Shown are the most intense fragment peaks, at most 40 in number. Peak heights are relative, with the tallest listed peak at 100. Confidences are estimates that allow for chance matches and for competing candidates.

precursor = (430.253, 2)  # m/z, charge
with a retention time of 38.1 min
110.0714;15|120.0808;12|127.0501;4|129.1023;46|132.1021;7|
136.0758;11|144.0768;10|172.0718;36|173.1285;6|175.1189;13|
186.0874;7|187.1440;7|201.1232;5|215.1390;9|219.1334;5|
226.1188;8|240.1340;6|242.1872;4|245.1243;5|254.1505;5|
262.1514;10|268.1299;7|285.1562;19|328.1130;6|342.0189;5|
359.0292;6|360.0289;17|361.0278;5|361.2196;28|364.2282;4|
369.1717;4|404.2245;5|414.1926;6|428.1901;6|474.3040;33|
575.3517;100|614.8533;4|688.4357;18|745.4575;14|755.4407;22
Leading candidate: NGLTLVSR [99%]
Modified residues: none
Molecular formula: C36H66N12O12
Matched intensity: 58%
Bond coverage: 7 of 7
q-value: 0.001
Observed mass: 858.491 Da
Fragment assignments: 144.0768 [a2], 172.0718 [b2], 175.1189 [y1], 187.1440 [internal LT-28], 215.1390 [internal LT], 245.1243 [y2-17], 262.1514 [y2], 268.1299 [b3-17], 285.1562 [b3], 361.2196 [y3], 364.2282 [y7-18(2+)], 474.3040 [y4], 575.3517 [y5], 688.4357 [y6], 745.4575 [y7]

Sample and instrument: Species listed for the study: Escherichia coli and Homo sapiens. Experimental condition: strain: A549; material: cells. Protease: none. Fragmentation: HCD; instrument: Orbitrap Exploris 480.